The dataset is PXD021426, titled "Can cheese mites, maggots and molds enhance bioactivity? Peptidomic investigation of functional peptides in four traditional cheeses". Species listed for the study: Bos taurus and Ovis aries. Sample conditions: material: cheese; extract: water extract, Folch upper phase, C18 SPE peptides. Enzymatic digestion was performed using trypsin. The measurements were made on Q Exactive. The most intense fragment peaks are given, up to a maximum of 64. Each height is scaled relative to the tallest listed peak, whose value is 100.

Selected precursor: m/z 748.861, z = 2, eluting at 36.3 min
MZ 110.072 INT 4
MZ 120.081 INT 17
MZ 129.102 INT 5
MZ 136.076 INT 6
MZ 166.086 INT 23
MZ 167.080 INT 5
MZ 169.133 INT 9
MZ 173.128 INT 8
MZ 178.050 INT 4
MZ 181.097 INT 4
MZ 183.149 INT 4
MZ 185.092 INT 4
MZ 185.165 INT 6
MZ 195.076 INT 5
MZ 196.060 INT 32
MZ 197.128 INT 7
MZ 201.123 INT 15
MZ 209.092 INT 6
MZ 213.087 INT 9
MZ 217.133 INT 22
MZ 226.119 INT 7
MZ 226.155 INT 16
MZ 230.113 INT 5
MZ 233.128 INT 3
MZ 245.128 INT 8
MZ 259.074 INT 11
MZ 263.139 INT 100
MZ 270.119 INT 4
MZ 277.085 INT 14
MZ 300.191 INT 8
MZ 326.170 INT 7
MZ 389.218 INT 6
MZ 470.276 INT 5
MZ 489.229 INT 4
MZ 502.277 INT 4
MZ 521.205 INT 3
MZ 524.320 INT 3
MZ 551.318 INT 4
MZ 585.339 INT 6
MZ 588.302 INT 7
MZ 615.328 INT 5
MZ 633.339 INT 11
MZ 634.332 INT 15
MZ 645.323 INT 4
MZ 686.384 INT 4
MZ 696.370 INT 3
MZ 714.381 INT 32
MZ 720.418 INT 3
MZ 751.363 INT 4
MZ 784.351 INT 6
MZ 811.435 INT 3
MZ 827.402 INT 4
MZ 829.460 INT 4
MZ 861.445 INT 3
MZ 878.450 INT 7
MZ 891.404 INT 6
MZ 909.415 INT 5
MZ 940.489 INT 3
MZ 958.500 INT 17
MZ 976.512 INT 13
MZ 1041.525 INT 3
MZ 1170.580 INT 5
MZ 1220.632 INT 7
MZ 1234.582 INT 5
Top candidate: EM[+15.9949]PFPKYPVEPF
Assignment confidence: very high
PTMs: oxidation on M2
Monoisotopic mass: 1495.7057 Da
Share of listed intensity explained: 61%
Bonds covered: 6 of 11
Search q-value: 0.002
Termini: one end was not made by the enzyme
Order taken from the database: E1-M2, P3-F4, P5-K6, P8-E10
Peak labels: 120.081 is imm. F, 136.076 is imm. Y, 166.086 is y1, 169.133 is internal PV-CO, 197.128 is internal PV, 213.087 is b2-CH4SO, 226.155 is internal PK, 245.128 is y2-H2O, 259.074 is b2-H2O, 263.139 is y2, 277.085 is b2, 326.170 is internal PVE, 389.218 is internal PKY, 470.276 is internal PFPK, 521.205 is b4, 585.339 is internal PKYPV, 588.302 is y5, 633.339 is internal PFPKY, 714.381 is internal PKYPVE, 751.363 is y6, 861.445 is y7-H2O, 891.404 is b7-H2O, 909.415 is b7, 958.500 is y8-H2O, 976.512 is y8, 1170.580 is b10-CH4SO, 1220.632 is y10, 1234.582 is b10